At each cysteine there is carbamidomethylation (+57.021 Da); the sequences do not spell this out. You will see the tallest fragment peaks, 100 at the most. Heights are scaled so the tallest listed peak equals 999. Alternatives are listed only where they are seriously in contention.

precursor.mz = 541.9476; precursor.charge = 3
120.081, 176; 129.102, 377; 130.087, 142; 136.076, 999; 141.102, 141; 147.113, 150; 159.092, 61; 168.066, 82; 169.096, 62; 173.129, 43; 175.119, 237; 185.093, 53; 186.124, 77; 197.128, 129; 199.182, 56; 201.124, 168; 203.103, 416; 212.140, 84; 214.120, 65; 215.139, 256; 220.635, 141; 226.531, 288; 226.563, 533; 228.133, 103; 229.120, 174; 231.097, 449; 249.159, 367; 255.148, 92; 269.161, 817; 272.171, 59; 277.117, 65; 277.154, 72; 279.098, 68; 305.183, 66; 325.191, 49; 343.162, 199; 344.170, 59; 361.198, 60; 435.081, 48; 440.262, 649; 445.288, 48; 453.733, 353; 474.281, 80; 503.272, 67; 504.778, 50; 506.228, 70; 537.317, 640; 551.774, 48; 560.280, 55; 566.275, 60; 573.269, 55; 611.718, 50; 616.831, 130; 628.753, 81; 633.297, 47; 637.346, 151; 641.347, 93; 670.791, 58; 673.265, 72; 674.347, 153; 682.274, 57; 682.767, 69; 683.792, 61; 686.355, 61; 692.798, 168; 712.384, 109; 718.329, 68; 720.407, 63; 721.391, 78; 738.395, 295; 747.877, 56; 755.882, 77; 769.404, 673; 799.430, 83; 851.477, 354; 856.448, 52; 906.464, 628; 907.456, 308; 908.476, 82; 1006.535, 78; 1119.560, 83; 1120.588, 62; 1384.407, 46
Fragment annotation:
  136.076 imm. Y
  769.404 y7
  906.464 y8
  249.159 a2
  453.733 y8 2+
  175.119 y1
  343.162 internal-DIN
  120.081 imm. F
  674.347 y12 2+
  616.831 y11 2+
  712.384 y6
  641.347 y5
  1119.560 y10
  755.882 y13 2+
  277.154 b2
  506.228 internal-YDIN
  503.272 y9 2+
  560.280 y10 2+
  551.774 y10-NH3 2+
Best candidate: LYDINVHGAFFTAR
Estimated confidence: 0.99
Alternatives: none
Modified residues: none
Order not shown by the fragments: F10-A13
Further peaks fit a co-eluting peptide: TELTYLWR (2+), giving b2 231.097, y2 361.198, y3 474.281, y4 637.346, y5 738.395, y6 851.477, b7 907.456

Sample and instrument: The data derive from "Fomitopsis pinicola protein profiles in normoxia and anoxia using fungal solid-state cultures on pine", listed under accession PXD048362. The sample material stems from Fomitopsis pinicola. The proteins had been digested by trypsin. The data come from Orbitrap Exploris 480.